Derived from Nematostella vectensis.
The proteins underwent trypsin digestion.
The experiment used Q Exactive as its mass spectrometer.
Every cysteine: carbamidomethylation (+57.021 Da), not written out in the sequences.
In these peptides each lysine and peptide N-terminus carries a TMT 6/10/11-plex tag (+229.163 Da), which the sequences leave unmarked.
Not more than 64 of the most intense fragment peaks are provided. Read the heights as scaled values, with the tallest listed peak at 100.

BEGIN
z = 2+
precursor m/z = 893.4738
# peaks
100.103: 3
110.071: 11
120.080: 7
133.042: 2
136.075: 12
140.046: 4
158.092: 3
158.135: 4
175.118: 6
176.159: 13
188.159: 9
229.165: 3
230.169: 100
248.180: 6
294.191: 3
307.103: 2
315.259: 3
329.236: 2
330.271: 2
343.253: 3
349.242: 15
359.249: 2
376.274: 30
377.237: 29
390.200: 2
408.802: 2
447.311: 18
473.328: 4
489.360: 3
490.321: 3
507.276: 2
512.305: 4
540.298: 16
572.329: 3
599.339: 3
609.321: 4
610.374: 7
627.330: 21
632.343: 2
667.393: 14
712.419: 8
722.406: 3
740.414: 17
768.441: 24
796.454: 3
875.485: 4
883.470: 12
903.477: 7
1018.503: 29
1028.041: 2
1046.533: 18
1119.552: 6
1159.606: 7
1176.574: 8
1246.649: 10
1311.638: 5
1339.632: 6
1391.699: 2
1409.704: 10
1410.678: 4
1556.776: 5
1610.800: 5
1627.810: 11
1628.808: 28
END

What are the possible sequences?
{"FYSLYDTGYAK": 0.99}

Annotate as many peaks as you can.
immonium F: 120.080
immonium Y: 136.075
intact tag: 230.169
a1: 349.242
y1-NH3: 359.249
y1: 376.274
b1: 377.237
y2: 447.311
a2: 512.305
b2: 540.298
a3: 599.339
b3-H2O: 609.321
y3: 610.374
b3: 627.330
y4: 667.393
a4: 712.419
b4-H2O: 722.406
b4: 740.414
y5: 768.441
a5: 875.485
y6: 883.470
b5: 903.477
b6: 1018.503
y7: 1046.533
b7: 1119.552
y8: 1159.606
b8: 1176.574
y9: 1246.649
a9: 1311.638
b9: 1339.632
y10-H2O: 1391.699
y10: 1409.704
b10: 1410.678

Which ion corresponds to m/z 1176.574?
m/z 1176.574, ion b8, the first 8 residues (FYSLYDTG), charge 1+.